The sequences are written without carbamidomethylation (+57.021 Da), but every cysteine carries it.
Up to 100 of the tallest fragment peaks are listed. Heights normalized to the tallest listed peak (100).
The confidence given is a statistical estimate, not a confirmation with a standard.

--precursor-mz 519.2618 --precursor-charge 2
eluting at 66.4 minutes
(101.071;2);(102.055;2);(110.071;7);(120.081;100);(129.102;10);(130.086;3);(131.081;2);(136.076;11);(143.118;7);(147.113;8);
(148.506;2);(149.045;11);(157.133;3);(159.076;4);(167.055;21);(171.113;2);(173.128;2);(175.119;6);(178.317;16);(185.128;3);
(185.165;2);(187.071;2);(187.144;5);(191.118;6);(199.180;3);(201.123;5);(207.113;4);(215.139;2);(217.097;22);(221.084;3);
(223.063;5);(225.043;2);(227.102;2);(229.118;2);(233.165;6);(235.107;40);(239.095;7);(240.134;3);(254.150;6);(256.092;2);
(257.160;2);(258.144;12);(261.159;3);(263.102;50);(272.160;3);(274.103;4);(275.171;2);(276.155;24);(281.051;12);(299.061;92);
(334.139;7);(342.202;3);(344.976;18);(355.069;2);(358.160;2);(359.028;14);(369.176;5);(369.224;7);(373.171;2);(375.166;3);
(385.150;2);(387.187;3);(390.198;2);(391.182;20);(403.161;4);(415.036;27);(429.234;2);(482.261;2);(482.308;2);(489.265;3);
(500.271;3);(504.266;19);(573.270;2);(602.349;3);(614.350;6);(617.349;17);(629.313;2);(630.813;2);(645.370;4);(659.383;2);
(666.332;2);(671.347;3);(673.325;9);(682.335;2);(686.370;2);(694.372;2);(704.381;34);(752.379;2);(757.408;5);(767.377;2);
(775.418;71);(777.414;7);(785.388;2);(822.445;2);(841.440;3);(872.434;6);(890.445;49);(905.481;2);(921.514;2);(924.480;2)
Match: FDASLLDEK
Chance of being right: 0.99
Competing matches: none
Mods: none
Molecular formula: C46H72N10O17
Monoisotopic mass: 1036.5077 Da
Bond coverage: 8 of 8
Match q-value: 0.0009
Residues whose order the peaks leave open: none
Fragment ions:
147.11	y1
276.16	y2
391.18	y3
504.27	y4
617.35	y5
704.38	y6
775.42	y7
890.45	y8
263.10	b2
334.14	b3
129.10	y1-H2O
130.09	y1-NH3
258.14	y2-H2O
373.17	y3-H2O
686.37	y6-H2O
757.41	y7-H2O
872.43	y8-H2O
403.16	b4-H2O
235.11	a2
131.08	AS-CO internal
159.08	AS internal
173.13	SL-CO internal
187.07	DA internal
201.12	SL internal
229.12	LD internal
254.15	ASL-H2O internal
256.09	DAS-H2O internal
272.16	ASL internal
274.10	DAS internal
342.20	LLD internal
358.16	LDE internal
387.19	DASL internal
429.23	SLLD internal
102.06	immonium E
120.08	immonium F

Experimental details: Recorded for this sample: organism: Homo sapiens; method: Orbitrap Fusion Lumos, trypsin digest, EThcD. The peptides result from digestion with trypsin. For these spectra the fragmentation method was HCD.